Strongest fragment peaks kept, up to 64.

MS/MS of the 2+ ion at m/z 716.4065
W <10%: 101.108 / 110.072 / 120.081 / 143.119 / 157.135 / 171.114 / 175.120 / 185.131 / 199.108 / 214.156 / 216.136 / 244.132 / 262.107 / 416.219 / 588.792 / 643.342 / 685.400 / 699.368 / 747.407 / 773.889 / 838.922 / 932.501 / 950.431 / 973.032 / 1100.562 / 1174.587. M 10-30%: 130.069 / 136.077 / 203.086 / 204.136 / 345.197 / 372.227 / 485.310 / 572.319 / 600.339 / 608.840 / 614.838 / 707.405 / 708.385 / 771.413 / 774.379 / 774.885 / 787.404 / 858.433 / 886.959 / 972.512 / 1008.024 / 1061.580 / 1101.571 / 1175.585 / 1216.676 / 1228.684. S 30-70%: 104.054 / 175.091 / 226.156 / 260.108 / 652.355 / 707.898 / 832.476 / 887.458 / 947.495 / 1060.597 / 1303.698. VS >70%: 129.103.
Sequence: KSGVLDFLRPDGK
Posterior probability: 99%
Other candidates: none close
Modifications: none | Molecular formula: C64H106N18O19 | Precursor mass error: +7.2 ppm | Intensity explained: 48% | Bonds covered: 10 of 12 | Protein: S-adenosylmethionine synthase (metK, A0A4P6HGM5) | Residues: 158-170
Assigned peaks:
* 101.108 = a1
* 120.081 = Imm-F
* 129.103 = y1-H2O
* 199.108 = b2-NH3
* 204.136 = y2
* 216.136 = b2
* 244.132 = internal SGV
* 372.227 = b4
* 416.219 = y4
* 485.310 = b5
* 572.319 = y5
* 600.339 = b6
* 608.840 = y11(2+)
* 614.838 = b11(2+)
* 643.342 = b12(2+)
* 652.355 = y12(2+)
* 685.400 = y6
* 707.405 = parent-H2O(2+)
* 707.898 = parent-NH3(2+)
* 747.407 = b7
* 832.476 = y7
* 947.495 = y8
* 1060.597 = y9
* 1216.676 = y11
* 1228.684 = b11
* 1303.698 = y12

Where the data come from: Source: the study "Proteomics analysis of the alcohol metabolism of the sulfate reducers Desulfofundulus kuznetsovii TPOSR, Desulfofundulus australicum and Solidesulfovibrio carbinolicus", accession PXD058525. Sample conditions: material: cells; genotype: wild type; treatment: electron donor: ethanol; dose: 20 mM; medium: sulfate basal medium with cobalt and vitamin B12; time: mid-exponential phase. Digestion of the proteins employed trypsin. Instrument = Orbitrap Exploris 480; fragmentation = HCD.